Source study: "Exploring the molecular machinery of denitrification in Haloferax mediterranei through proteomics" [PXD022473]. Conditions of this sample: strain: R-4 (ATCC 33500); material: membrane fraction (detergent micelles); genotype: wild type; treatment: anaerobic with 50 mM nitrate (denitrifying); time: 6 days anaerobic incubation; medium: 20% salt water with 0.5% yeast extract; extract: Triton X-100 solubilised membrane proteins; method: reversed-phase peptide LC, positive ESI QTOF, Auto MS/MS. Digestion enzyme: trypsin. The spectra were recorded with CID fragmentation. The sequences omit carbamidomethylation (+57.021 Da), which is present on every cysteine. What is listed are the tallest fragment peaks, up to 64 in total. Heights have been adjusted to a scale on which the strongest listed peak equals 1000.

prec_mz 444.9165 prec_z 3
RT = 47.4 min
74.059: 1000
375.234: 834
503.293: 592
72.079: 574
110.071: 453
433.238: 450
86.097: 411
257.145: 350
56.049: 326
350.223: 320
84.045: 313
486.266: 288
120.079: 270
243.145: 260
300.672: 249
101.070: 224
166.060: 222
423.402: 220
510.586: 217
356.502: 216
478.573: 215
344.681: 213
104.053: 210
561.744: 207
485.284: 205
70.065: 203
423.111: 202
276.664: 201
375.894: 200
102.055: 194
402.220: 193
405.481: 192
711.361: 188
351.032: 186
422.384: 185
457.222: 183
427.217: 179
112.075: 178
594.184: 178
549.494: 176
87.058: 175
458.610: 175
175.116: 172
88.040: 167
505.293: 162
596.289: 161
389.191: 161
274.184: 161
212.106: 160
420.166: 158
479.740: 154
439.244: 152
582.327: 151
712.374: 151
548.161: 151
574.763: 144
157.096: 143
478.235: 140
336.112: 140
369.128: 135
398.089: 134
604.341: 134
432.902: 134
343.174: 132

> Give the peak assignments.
[(175.12, "y1"), (274.18, "y2"), (375.23, "y3"), (503.29, "y4"), (604.34, "y5"), (350.22, "b3"), (479.74, "b8++"), (485.28, "y4-H2O"), (486.27, "y4-NH3"), (243.15, "y4-H2O++"), (344.68, "y6-NH3++"), (711.36, "b6-H2O"), (72.08, "immonium V"), (74.06, "immonium T"), (84.05, "immonium Q-NH3"), (86.10, "immonium L/I"), (101.07, "immonium Q"), (104.05, "immonium M"), (110.07, "immonium H"), (120.08, "immonium F")]

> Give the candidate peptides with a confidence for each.
- VIHFMTTQTVR (confidence 90%)

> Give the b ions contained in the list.
b3 and b8.

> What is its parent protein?
Uncharacterized protein (HFX_6434, I3RBE3), residues 268 to 278; number of other genes with the same peptide: 1.

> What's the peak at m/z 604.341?
You are looking at y5 at m/z 604.341, which corresponds to the last 5 residues (TQTVR), charge 1+.

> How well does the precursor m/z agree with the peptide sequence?
The error is +19.2 ppm, given a calculated m/z of 444.9079.